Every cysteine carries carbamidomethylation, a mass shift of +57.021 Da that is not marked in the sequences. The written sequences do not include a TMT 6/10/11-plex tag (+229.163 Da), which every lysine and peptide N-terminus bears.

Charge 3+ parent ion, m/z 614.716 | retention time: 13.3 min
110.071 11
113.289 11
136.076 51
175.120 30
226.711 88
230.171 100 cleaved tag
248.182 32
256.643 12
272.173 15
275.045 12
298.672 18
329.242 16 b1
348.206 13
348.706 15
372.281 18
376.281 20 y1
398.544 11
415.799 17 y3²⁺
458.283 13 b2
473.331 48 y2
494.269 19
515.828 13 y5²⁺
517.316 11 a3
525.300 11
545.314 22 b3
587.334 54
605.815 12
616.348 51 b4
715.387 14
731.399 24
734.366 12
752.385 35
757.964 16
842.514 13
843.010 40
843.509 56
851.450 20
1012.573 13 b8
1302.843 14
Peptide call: VESAPVAEKPK - good
Calculated monoisotopic mass: 1841.1231 Da
Explained intensity: 32%
Backbone bonds with an ion: 8 of 10
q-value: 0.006
Order not shown by the fragments: P5-V6, A7-E8

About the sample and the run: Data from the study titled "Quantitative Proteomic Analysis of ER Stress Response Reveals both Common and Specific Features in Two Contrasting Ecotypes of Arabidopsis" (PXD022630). Sample organism: Arabidopsis thaliana. Recorded for this sample: material: whole seedlings. Digestion: trypsin. The mass spectrometer used was Q Exactive, with HCD as the fragmentation method.